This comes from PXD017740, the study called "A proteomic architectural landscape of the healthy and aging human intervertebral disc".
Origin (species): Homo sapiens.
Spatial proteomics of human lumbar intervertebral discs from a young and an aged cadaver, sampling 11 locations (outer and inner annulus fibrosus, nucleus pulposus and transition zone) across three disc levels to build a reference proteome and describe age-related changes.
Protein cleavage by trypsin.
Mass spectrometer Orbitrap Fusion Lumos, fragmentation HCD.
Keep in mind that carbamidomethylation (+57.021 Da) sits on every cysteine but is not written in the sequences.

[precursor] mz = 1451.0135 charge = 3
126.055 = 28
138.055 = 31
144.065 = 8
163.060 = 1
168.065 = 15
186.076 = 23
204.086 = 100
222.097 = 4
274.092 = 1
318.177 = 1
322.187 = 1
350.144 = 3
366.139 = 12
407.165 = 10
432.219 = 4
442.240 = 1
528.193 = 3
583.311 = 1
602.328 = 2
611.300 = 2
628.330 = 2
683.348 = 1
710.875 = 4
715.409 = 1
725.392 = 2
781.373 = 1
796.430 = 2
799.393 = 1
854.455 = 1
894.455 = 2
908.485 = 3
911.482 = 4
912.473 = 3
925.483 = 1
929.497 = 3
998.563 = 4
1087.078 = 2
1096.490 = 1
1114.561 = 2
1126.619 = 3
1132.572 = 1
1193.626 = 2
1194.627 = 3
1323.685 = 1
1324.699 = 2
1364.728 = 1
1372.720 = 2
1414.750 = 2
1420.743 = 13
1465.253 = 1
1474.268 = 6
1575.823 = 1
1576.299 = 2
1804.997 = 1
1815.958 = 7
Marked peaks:
318.177,y3
683.348,y6
796.430,y7
1323.685,y12
1420.743,y13
710.875,y13²⁺
1815.958,y17
908.485,y17²⁺
628.330,b6
929.497,b9
1324.699,b13
611.300,b6-NH3
911.482,b9-H2O
912.473,b9-NH3
1193.626,b12-H2O
138.055,HexNAc fragment oxonium
144.065,HexNAc fragment oxonium
168.065,HexNAc-2H2O oxonium
186.076,HexNAc-H2O oxonium
204.086,HexNAc oxonium
366.139,HexHexNAc oxonium
528.193,Hex2HexNAc oxonium
1372.720,Y0²⁺
1474.268,Y1²⁺
1194.627,b12-H2O+i
Putative peptide: IADTNITSIPQGLPPSLTELHLDGNK with an N-glycan of about 1607 Da, composition not settled, 90%